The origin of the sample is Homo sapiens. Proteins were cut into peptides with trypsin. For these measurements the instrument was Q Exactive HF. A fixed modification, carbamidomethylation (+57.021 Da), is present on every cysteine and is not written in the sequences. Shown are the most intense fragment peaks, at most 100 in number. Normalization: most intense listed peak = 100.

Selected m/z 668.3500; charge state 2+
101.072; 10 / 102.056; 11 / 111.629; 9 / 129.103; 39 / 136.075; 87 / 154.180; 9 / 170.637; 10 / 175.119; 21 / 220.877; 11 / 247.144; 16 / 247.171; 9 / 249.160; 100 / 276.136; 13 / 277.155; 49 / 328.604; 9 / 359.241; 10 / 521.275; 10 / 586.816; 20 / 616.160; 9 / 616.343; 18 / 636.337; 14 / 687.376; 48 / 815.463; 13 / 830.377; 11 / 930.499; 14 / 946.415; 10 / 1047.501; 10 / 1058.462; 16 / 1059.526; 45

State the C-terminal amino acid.
Arginine, written R.

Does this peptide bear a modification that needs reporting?
Nope.

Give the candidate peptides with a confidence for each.
YLEDKAQELAR
Confidence: 99%
Other possibilities: none in contention

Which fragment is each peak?
- imm. Q, 101.07
- imm. E, 102.06
- imm. Y, 136.08
- y1, 175.12
- a2, 249.16
- b2, 277.16
- y3, 359.24
- y9-H2O 2+, 521.28
- y10 2+, 586.82
- y5, 616.34
- y6, 687.38
- y7, 815.46
- y8, 930.50
- y9, 1059.53

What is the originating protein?
Laminin subunit beta-1 (LAMB1, P07942), residues 1753 to 1763.

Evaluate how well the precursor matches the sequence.
The theoretical value, m/z 668.3488, yields a relative error of +1.8 ppm.

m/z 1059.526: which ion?
The peak at m/z 1059.526 is assigned to y9, which represents the last 9 residues (EDKAQELAR), charge 1+.

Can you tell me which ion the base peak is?
m/z 249.160, ion a2, the first 2 residues (YL), charge 1+, minus CO.